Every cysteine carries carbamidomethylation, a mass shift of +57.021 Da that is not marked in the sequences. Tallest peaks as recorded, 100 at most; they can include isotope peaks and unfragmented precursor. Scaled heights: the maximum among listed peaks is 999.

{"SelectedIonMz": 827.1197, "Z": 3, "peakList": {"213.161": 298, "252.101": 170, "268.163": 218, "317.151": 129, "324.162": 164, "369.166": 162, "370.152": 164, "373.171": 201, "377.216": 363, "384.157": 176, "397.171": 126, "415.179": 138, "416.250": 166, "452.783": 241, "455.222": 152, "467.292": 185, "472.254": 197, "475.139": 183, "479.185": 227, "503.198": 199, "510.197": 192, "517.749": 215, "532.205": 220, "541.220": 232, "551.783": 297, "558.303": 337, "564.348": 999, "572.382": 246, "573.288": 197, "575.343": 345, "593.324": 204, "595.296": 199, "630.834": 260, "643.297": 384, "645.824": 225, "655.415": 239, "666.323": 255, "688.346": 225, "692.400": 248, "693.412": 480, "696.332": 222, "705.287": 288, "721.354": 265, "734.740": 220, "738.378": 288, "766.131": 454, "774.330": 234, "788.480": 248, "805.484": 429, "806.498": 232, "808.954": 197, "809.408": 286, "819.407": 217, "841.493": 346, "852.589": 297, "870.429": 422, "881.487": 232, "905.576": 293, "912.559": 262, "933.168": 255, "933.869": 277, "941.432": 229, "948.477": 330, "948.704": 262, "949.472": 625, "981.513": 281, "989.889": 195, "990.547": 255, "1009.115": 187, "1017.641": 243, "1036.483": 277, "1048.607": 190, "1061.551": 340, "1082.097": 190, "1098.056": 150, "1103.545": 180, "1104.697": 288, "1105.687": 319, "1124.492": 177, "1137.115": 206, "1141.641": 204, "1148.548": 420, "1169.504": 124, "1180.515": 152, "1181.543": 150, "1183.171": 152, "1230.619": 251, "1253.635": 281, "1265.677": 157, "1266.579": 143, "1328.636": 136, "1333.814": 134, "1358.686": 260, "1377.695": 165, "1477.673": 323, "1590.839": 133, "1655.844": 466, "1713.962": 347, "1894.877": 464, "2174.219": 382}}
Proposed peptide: AQPETSYSGLLIDSLVLQPHVLV
Est. probability: 0.85
Modified residues: none; Chemical formula: C113H183N27O35; Intensity explained: 12%; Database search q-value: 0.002; Protein: Laminin subunit beta-2 (Lamb2, Q61292); Protein's organism: Mus musculus
Fragment assignments: y4 at 467.29, y5 at 564.35, y6 at 692.40, y7 at 805.48, y8++ at 452.78, y9 at 1017.64, y10 at 1104.70, y2-H2O at 213.16, y7-NH3 at 788.48

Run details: The sample was obtained from Mus musculus. Sample details: material: sperm from caudal epididymis; time: 8 weeks old; multiplexed genotypes: Tmem232 knockout and wild type. The digesting enzyme was trypsin. Instrument | timsTOF Pro. Note that fragments of known charge are reported as if singly charged.